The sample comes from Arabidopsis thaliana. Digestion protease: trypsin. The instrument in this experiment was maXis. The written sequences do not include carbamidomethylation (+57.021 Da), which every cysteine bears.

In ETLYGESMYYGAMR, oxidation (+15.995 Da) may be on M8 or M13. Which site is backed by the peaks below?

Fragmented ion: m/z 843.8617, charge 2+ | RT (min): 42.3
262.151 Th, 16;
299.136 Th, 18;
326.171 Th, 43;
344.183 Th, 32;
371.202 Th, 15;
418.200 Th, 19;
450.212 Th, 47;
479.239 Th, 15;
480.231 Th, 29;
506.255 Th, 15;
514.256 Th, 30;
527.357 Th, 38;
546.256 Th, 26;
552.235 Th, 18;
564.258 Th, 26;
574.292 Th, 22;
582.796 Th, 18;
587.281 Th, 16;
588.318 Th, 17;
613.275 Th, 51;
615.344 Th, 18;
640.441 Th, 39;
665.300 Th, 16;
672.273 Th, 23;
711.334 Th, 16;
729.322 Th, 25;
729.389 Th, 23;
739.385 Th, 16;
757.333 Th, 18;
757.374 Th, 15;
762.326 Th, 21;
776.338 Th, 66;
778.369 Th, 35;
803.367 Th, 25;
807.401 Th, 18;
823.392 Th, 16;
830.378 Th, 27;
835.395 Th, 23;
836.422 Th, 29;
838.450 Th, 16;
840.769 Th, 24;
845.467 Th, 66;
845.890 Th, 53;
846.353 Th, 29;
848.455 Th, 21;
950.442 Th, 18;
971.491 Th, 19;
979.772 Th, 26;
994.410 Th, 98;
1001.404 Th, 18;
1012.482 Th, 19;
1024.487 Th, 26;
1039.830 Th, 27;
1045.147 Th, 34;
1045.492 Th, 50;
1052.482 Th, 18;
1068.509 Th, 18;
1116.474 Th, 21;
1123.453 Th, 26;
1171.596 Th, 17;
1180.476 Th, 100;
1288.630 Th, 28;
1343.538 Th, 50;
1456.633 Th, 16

Modified at M13: ETLYGESMYYGAM(+15.99)R. It is M13, and not M8, that fits y(4) at 450.212, y(5) at 613.275 and y(6) at 776.338.

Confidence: 0.99
Peaks accounted for: b(3)-H2O at 326.171 | b(3) at 344.183 | y(4) at 450.212 | b(5)-H2O at 546.256 | y(5) at 613.275 | y(11)++ at 672.273 | b(7)-H2O at 762.326 | y(6) at 776.338 | y(8) at 994.410 | y(10)-CH4SO at 1116.474 | y(9) at 1123.453 | y(10) at 1180.476 | y(11) at 1343.538 | y(12) at 1456.633